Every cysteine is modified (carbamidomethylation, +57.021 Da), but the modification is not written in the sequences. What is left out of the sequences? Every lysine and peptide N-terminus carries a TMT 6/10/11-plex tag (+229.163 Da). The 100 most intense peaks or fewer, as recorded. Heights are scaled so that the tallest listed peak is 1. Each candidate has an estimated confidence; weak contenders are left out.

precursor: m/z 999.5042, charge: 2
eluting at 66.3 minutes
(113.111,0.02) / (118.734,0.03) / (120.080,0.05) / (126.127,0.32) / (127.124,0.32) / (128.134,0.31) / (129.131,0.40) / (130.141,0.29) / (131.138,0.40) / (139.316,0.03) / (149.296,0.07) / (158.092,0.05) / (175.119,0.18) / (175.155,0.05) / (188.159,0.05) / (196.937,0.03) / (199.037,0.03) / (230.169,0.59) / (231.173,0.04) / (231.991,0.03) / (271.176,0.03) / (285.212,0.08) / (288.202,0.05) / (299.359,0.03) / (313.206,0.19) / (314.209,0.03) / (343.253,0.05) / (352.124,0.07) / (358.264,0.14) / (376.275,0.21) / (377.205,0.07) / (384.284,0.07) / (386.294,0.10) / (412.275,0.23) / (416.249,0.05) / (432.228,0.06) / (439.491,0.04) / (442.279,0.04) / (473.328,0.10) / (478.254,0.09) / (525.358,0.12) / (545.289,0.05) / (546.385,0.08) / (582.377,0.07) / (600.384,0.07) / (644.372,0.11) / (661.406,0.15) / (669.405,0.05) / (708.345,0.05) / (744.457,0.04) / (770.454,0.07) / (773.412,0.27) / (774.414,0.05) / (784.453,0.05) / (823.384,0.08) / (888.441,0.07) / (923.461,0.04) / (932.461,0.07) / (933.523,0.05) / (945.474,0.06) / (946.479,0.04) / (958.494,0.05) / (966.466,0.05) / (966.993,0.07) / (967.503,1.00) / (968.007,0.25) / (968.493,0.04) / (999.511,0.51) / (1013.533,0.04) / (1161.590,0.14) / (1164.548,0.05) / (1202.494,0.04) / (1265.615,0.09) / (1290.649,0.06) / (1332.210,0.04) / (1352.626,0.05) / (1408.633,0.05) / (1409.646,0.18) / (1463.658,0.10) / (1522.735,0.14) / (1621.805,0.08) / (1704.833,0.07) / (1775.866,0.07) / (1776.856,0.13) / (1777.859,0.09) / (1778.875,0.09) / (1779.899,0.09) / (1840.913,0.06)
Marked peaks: 120.080 -> imm. F | 126.127 -> reporter | 127.124 -> reporter | 128.134 -> reporter | 129.131 -> reporter | 130.141 -> reporter | 131.138 -> reporter | 158.092 -> y1-NH3 | 175.119 -> y1 | 230.169 -> tag ion | 231.173 -> tag ion M+1 | 271.176 -> y2-NH3 | 288.202 -> y2 | 377.205 -> b1 | 412.275 -> b2-CH4SO | 525.358 -> b3-CH4SO | 582.377 -> b4-CH4SO | 644.372 -> y5 | 770.454 -> b6-CH4SO | 773.412 -> y6 | 774.414 -> y6 M+1 | 888.441 -> y7 | 967.503 -> prec-CH4SO++ | 968.007 -> prec-CH4SO++ M+1 | 999.511 -> prec++ | 1161.590 -> b9-CH4SO | 1164.548 -> y9 | 1352.626 -> y11 | 1409.646 -> y12 | 1522.735 -> y13 | 1621.805 -> y14
Ranked matches:
* M(+15.99)VLGSTFEDEQEVIR, high
Precursor error: -2.0 ppm | Cleavages seen: 10 of 14 | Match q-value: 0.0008 | Source protein: Cytochrome P450 20A1 (Cyp20a1, Q8BKE6) | Stretches of unproven order: S5-T6, F7-E8, Q11-V13

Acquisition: Species in the dataset: Homo sapiens and Mus musculus. Experimental condition: method: TMT isobaric labelling, high pH reversed-phase fractionation, nanoLC-MS/MS DDA; fraction: fraction 7. The digesting enzyme was trypsin. The fragments were produced by HCD.